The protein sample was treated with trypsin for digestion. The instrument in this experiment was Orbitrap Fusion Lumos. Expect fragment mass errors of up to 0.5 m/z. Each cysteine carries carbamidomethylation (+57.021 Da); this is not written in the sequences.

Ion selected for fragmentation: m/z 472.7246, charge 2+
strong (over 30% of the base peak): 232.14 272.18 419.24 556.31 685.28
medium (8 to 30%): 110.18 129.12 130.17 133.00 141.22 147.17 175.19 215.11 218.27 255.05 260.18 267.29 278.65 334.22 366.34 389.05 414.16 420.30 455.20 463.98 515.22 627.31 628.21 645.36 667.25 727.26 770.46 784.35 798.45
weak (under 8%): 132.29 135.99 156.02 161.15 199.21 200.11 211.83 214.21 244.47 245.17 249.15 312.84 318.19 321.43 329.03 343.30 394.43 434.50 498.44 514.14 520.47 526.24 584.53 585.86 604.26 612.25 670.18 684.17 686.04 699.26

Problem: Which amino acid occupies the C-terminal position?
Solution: Arginine, i.e. R.

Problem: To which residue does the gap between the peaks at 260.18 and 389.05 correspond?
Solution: The spacing of 128.87 matches glutamate (E), whose residue mass is 129.04.

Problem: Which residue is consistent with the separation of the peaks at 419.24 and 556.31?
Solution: The spacing comes out at 137.07. That corresponds to histidine (H), residue mass 137.06.

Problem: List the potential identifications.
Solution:
#1 CVEHFPR (confidence 0.99)

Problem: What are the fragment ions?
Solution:
| m/z | ion |
|---|---|
| 110.18 | imm H |
| 133.00 | a1 |
| 175.19 | y1 |
| 232.14 | a2 |
| 260.18 | b2 |
| 272.18 | y2 |
| 278.65 | y4²⁺ |
| 343.30 | y5²⁺ |
| 389.05 | b3 |
| 419.24 | y3 |
| 420.30 | y3+i |
| 463.98 | prec-H2O²⁺ |
| 526.24 | b4 |
| 556.31 | y4 |
| 667.25 | y5-H2O |
| 685.28 | y5 |
| 770.46 | b6 |
| 784.35 | y6 |

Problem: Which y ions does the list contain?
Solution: y1, y2, y3, y4, y5 and y6.